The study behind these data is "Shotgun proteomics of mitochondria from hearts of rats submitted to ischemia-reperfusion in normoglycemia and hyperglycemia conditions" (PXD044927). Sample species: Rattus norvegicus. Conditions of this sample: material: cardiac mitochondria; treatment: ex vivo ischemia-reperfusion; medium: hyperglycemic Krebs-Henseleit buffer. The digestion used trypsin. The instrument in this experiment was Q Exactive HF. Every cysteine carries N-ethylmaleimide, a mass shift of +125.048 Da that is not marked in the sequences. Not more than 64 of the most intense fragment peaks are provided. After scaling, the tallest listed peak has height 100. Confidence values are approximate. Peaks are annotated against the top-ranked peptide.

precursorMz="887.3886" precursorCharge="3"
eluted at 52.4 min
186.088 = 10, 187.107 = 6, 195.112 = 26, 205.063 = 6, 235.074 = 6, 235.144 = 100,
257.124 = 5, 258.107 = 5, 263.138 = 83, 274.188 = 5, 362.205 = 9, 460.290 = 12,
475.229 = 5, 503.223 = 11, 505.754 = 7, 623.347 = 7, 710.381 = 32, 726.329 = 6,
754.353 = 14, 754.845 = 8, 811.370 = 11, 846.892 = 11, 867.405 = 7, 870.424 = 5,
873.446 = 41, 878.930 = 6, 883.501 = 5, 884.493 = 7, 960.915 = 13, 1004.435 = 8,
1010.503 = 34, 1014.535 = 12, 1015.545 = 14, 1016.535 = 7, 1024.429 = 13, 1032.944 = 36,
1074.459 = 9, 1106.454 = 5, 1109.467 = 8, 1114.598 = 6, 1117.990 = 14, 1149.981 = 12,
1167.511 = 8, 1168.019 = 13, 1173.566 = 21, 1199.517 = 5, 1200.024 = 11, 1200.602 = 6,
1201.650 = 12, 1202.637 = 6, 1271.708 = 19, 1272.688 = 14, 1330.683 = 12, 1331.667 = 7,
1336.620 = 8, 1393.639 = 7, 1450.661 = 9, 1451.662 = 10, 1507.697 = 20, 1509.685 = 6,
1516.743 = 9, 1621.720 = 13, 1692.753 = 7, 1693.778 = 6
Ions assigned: 274.188 [y2 +VR], 460.290 [y4 +SV], 623.347 [y5 +Y], 710.381 [y6 +S], 873.446 [y7 +Y], 1010.503 [y8 +H], 505.754 [y8++], 1173.566 [y9 +Y], 1336.620 [y10 +Y], 1393.639 [y11 +G], 1450.661 [y12 +G], 1507.697 [y13 +G], 754.353 [y13++], 1621.720 [y14 +N], 811.370 [y14++], 1692.753 [y15 +A], 846.892 [y15++], 960.915 [y16++ +C], 1004.435 [y17++ +S], 1032.944 [y18++ +G], 1106.454 [y19++ +M[+15.9949]], 1149.981 [y20++ +S], 1199.517 [y21++ +V], 263.138 [b2 +YV], 362.205 [b3 +V], 1024.429 [y18-NH3++], 1074.459 [y19-CH4SO++], 1167.511 [y21-CH4SO++], 235.144 [a2], 186.088 [int. AN], 187.107 [int. VS], 205.063 [int. M[+15.9949]G], 235.074 [int. SM[+15.9949]], 1168.019 [y21-CH4SO++ M+1], 1200.024 [y21++ M+1], 1451.662 [y12 M+1]
Shortlist:
  YVVSM[+15.9949]GSCANGGGYYHYSYSVVR - 99%
PTMs: oxidation on M5
Elemental formula: C118H166N30O37S2
Monoisotopic mass: 2659.1472 Da
Error: -1.2 ppm
Share of listed intensity explained: 71%
Cleavages seen: 19 of 22
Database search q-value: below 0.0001
Measured neutral mass: 2659.144 Da